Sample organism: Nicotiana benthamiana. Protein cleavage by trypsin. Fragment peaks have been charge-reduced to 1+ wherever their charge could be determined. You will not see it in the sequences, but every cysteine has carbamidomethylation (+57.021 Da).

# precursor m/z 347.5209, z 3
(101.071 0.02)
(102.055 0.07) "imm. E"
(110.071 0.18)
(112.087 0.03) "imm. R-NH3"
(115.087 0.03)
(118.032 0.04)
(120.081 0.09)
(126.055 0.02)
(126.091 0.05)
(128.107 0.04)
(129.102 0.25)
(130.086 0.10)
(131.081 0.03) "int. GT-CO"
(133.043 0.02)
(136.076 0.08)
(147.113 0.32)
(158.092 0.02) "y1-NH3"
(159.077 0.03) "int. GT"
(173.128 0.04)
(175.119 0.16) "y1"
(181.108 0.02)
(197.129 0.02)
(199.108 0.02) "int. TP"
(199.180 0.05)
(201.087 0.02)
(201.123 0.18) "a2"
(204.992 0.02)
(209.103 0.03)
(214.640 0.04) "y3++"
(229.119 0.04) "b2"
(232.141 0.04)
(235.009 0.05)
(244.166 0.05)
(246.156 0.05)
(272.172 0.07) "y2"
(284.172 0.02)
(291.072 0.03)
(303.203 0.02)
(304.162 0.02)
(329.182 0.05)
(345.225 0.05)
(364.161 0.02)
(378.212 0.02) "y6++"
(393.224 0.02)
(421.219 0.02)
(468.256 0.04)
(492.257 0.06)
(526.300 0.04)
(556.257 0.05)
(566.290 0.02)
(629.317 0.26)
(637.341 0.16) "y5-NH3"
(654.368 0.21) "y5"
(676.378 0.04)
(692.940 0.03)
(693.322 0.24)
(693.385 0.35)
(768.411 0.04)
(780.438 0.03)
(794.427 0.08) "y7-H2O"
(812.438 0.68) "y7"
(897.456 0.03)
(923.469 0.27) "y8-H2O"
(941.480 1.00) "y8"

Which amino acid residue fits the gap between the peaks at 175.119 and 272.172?
The residue mass of proline (P) is 97.053, which matches the gap of 97.053.

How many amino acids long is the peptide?
It has 9 residues.

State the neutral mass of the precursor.
Taking the proton mass 1.00728 off the m/z and then multiplying by 3 gives 1039.541 Da.

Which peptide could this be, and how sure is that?
VEGTPERPR
Posterior probability: 0.99

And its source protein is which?
Large ribosomal subunit protein uL18c (LOC104248729, A0A1U7YGV0, Nicotiana sylvestris), residues 105 to 113 (not unique: other genes encoding it, 1).

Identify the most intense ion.
It is y8 at m/z 941.480: the last 8 residues (EGTPERPR), charge 1+.

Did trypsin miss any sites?
It has none.

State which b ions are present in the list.
b2.